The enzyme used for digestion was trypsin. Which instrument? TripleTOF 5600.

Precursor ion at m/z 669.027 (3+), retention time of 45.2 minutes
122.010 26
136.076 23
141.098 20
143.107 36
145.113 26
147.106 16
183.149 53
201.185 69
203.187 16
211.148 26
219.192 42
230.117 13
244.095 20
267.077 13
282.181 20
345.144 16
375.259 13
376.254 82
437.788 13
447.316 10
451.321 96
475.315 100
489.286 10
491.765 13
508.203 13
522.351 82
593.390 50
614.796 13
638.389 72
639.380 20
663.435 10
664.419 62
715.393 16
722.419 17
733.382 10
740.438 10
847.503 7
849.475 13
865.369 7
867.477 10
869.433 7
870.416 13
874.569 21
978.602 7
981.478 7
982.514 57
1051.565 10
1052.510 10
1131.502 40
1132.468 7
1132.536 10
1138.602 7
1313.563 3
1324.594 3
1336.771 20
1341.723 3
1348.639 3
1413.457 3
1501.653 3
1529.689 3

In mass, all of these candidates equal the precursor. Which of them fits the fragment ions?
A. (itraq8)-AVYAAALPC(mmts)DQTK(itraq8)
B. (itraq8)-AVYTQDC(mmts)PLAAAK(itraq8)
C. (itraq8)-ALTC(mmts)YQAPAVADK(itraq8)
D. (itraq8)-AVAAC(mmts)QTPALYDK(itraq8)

B.

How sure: very strong
Marked peaks: 451.321 = y1, 522.351 = y2, 593.390 = y3, 664.419 = y4, 874.569 = y6, 437.788 = y6(2+), 1138.602 = y8, 376.254 = b1, 475.315 = b2, 638.389 = b3, 867.477 = b5, 982.514 = b6, 1131.502 = b7, 849.475 = b5-H2O, 447.316 = a2, 244.095 = internal QD, 282.181 = internal PLA, 508.203 = internal YTQD, 136.076 = imm Y